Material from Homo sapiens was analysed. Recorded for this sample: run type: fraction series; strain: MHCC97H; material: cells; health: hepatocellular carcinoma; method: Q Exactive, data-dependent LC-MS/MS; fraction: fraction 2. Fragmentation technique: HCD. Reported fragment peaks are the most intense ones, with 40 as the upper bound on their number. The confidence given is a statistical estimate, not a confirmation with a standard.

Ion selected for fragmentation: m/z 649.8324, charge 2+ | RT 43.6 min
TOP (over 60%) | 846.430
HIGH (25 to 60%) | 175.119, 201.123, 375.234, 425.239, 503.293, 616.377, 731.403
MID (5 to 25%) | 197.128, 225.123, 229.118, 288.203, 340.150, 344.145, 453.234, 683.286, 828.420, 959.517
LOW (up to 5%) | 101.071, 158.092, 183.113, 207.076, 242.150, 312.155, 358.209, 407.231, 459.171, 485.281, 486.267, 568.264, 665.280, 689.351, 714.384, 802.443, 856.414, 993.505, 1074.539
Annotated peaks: y(1) +R at 175.12; y(2) +I at 288.20; y(3) +S at 375.23; y(4) +Q at 503.29; y(5) +L at 616.38; y(6) +D at 731.40; y(7) +D at 846.43; y(8) +I at 959.52; y(9) +D at 1074.54; b(2) +[Gln->pyro-Glu]-QL at 225.12; b(3) +D at 340.15; b(4) +I at 453.23; b(5) +D at 568.26; b(6) +D at 683.29; y(1)-NH3 at 158.09; y(3)-NH3 at 358.21; y(4)-H2O at 485.28; y(4)-NH3 at 486.27; y(6)-NH3 at 714.38; y(7)-H2O at 828.42; b(6)-H2O at 665.28; a(2) at 197.13; a(3) at 312.16; a(4) at 425.24; internal SI-H2O at 183.11; internal SI at 201.12; internal LD at 229.12; internal LQ at 242.15; internal DID at 344.15; internal DIDD at 459.17; imm Q at 101.07
Candidates, best first: {"[Gln->pyro-Glu]-QLDIDDLQSIR": 0.99}
Chemical formula: C55H91N15O21 | Monoisotopic mass: 1297.6514 Da | Precursor mass error: -0.9 ppm | Neutral mass: 1297.650 Da